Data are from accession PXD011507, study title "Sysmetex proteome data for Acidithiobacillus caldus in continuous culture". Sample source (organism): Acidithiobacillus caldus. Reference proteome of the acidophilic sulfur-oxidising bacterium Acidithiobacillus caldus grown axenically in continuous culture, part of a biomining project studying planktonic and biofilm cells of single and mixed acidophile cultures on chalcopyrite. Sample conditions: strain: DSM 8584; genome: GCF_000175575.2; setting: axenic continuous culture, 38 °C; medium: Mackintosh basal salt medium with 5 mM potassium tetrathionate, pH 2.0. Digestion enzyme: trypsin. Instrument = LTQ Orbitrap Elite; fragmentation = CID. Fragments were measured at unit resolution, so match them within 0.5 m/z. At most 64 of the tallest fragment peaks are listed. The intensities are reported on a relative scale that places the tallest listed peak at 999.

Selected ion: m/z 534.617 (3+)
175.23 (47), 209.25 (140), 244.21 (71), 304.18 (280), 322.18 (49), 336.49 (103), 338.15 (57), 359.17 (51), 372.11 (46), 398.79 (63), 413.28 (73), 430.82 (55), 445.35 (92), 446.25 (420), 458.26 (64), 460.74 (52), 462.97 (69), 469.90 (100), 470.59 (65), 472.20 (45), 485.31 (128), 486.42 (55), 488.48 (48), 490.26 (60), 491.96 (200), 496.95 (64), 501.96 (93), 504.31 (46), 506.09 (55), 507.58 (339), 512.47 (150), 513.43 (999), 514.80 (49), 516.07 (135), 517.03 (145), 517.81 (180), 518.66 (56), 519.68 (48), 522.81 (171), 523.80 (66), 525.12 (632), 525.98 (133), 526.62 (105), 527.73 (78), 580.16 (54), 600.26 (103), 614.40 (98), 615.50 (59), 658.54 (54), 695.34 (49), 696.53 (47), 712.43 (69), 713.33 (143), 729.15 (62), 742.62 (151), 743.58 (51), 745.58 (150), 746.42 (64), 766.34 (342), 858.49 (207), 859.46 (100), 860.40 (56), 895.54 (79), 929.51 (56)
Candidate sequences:
- ERGEQLM[Oxidation]QELKPK, highly likely, 90%
Elemental formula: C67H116N20O23S | Calculated monoisotopic mass: 1600.8243 Da | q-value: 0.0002 | Taxon: Acidithiobacillus caldus | Neutral mass: 1600.829 Da | Order not shown by the fragments: R2-E4, L10-K11, P12-K13
Fragment annotation:
175.23 47 ?
209.25 140 ?
244.21 71 y2
304.18 280 ?
322.18 49 ?
336.49 103 ?
338.15 57 ?
359.17 51 ?
372.11 46 ?
398.79 63 ?
413.28 73 ?
430.82 55 b7 2+
445.35 92 y7 2+
446.25 420 ?
458.26 64 ?
460.74 52 ?
462.97 69 ?
469.90 100 ?
470.59 65 ?
472.20 45 b4
485.31 128 y4
486.42 55 y4 13C
488.48 48 ?
490.26 60 ?
491.96 200 y12 3+
496.95 64 ?
501.96 93 y8 2+
504.31 46 ?
506.09 55 ?
507.58 339 ?
512.47 150 ?
513.43 999 ?
514.80 49 ?
516.07 135 ?
517.03 145 ?
517.81 180 ?
518.66 56 ?
519.68 48 ?
522.81 171 ?
523.80 66 ?
525.12 632 ?
525.98 133 ?
526.62 105 ?
527.73 78 ?
580.16 54 ?
600.26 103 b5
614.40 98 y5
615.50 59 ?
658.54 54 ?
695.34 49 b6-H2O
696.53 47 ?
712.43 69 ?
713.33 143 b6
729.15 62 ?
742.62 151 ?
743.58 51 ?
745.58 150 ?
746.42 64 ?
766.34 342 ?
858.49 207 ?
859.46 100 ?
860.40 56 ?
895.54 79 ?
929.51 56 ?